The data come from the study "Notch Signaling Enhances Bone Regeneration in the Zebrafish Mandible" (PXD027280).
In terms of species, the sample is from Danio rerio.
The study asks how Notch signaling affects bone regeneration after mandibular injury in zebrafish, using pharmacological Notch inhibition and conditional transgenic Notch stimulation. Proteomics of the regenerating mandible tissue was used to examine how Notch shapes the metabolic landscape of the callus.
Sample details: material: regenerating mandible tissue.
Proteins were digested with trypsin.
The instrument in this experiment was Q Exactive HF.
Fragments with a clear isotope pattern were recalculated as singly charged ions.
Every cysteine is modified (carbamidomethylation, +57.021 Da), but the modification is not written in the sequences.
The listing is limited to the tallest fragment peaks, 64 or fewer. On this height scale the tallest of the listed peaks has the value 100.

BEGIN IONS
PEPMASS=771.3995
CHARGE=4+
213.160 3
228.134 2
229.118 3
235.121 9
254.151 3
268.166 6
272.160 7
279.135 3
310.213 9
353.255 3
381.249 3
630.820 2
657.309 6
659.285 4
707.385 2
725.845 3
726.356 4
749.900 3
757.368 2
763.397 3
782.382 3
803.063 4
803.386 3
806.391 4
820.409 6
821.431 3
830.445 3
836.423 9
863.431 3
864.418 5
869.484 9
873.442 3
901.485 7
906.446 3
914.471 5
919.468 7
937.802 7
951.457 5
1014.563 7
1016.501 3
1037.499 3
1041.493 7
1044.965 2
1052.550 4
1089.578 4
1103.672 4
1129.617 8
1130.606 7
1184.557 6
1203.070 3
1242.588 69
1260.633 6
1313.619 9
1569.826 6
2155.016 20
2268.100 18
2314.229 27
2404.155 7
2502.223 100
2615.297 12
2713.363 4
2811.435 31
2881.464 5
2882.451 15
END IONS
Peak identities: 707.385 = y6; 836.423 = y7 +E; 951.457 = y8 +D; 1242.588 = y11 +PGH; 1313.619 = y12 +A; 657.309 = y12++; 725.845 = y13++ +H; 782.382 = y14++ +L; 2155.016 = y19; 2268.100 = y20 +L; 1203.070 = y21++ +H; 2502.223 = y22 +P; 2615.297 = y23 +L; 2811.435 = y25 +PV; 937.802 = y25+++; 2882.451 = y26 +A; 272.160 = b3 +SIA; 254.151 = b3-H2O; 213.160 = internal VL; 229.118 = internal EV; 235.121 = internal PH; 268.166 = internal APV; 310.213 = internal PVL; 381.249 = internal IAPV
Putative peptide: SIAPVLPHLAEEVYLHAPGHDEGNTLFR
ID confidence: near certain, 99%
PTMs: none | Monoisotopic mass: 3081.5672 Da | Precursor mass error: +0.5 ppm | Explained intensity: 64% | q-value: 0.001 | Organism: Danio rerio | Observed mass: 3081.569 Da | Order not shown by the fragments: S1-I2, P4-V5, A10-Y14, P18-H20, G23-R28